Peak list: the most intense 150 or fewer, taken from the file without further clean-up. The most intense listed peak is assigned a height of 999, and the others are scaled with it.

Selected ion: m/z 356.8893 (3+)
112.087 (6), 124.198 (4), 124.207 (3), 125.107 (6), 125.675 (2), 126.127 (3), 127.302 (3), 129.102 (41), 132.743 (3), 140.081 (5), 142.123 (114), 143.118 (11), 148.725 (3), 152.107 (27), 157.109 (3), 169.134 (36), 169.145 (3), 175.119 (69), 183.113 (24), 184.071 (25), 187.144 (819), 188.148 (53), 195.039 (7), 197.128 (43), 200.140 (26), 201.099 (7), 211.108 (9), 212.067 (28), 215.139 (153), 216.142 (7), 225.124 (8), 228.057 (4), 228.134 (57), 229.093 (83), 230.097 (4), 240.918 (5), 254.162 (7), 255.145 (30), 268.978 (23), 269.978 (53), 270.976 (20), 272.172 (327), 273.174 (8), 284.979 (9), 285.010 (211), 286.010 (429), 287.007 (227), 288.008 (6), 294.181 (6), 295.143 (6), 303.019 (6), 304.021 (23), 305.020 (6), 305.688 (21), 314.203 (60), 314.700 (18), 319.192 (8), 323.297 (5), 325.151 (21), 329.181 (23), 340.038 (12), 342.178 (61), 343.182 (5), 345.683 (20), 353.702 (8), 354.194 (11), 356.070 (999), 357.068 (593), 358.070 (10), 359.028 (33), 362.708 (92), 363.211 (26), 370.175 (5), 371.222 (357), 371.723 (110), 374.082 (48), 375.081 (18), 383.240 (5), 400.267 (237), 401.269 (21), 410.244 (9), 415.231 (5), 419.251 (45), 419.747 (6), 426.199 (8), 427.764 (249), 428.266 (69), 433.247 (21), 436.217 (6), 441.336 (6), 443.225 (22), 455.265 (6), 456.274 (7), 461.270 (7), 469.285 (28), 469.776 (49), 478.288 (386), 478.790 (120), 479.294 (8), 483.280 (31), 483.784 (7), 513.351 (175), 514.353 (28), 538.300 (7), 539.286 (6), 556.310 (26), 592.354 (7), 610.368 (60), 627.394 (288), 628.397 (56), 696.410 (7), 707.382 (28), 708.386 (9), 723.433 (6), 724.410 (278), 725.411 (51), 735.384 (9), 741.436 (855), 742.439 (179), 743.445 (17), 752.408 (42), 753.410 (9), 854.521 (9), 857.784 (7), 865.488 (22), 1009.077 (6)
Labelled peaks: y1 (175.119) | y2 (272.172) | y3 (400.267) | y4 (513.351) | y5 (627.394) | y5++ (314.203) | y6 (741.436) | y6++ (371.222) | y7 (854.521) | y7++ (427.764) | y8++ (478.288) | y8+++ (319.192) | b2 (215.139) | b5 (556.310) | y1-H2O (157.109) | y2-H2O (254.162) | y2-NH3 (255.145) | y3-NH3 (383.240) | y5-NH3 (610.368) | y5-NH3++ (305.688) | y6-NH3 (724.410) | y6-NH3++ (362.708) | y7-NH3++ (419.251) | y8-H2O++ (469.285) | y8-NH3++ (469.776) | b2-H2O (197.128) | b5-H2O (538.300) | b5-NH3 (539.286) | a2 (187.144) | int(IN-CO) (200.140) | int(NN-CO) (201.099) | int(IN) (228.134) | int(NN) (229.093) | int(TIN) (329.181) | int(INN) (342.178) | int(TINN) (443.225) | Imm-R-NH3 (112.087) | a2 M+1 (188.148) | b2 M+1 (216.142) | int(NN) M+1 (230.097) | y2 M+1 (273.174) | int(INN) M+1 (343.182) | y6-NH3++ M+1 (363.211) | y6++ M+1 (371.723) | y3 M+1 (401.269) | y7++ M+1 (428.266) | y8++ M+1 (478.790) | y8++ M+2 (479.294) | y4 M+1 (514.353) | y5 M+1 (628.397) | y6-NH3 M+1 (725.411) | y6 M+1 (742.439) | y6 M+2 (743.445)
Peptide matches:
1) ITINNLKPR (prob. 99%)
Mods: none; Cleavages seen: 8 of 8; Protein: Pregnancy-specific beta-1-glycoprotein 8 (PSG8, Q9UQ74); Species: Homo sapiens; Residues whose order the peaks leave open: none

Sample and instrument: This one is from Homo sapiens. Fragmentation = HCD.